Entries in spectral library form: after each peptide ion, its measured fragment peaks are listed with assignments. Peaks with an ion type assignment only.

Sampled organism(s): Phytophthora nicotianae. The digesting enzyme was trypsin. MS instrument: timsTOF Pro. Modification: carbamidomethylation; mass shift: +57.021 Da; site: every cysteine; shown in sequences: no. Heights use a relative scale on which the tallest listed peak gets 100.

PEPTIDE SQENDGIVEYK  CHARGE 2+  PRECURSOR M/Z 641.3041
216.101;3 <b2>,
310.177;8 <y2>,
328.119;2 <b3-NH3>,
345.142;3 <b3>,
421.209;4 <y3-H2O>,
439.221;15 <y3>,
459.188;2 <b4>,
538.289;22 <y4>,
574.210;6 <b5>,
613.226;5 <b6-H2O>,
614.210;2 <b6-NH3>,
632.298;6 <prec-H2O++>,
651.368;5 <y5>,
691.365;1 <y6-NH3>,
708.397;27 <y6>,
716.327;11 <a7>,
726.297;1 <b7-H2O>,
727.300;8 <b7-NH3>,
744.320;6 <b7>,
823.419;28 <y7>,
826.361;4 <b8-NH3>,
843.384;4 <b8>,
920.441;7 <y8-NH3>,
937.470;49 <y8>,
955.400;2 <b9-NH3>,
972.436;6 <b9>,
1048.496;14 <y9-H2O>,
1066.509;100 <y9>,
1176.564;13 <y10-H2O>,
1177.534;2 <y10-NH3>,
1194.543;25 <y10>,
1281.599;67 <prec>
Est. probability: 99%

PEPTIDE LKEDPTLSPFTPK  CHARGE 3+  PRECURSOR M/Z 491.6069
295.173;21 <y5++>,
345.212;5 <y3>,
371.224;6 <b3>,
390.221;8 <b7-H2O++>,
399.223;8 <b7++>,
486.262;30 <b4>,
583.313;3 <b5>,
589.336;60 <y5>,
666.351;7 <b6-H2O>,
676.374;72 <y6>,
684.363;100 <b6>,
779.442;8 <b7-H2O>,
789.452;17 <y7>,
797.440;56 <b7>,
1102.584;7 <y10>
Est. probability: 99%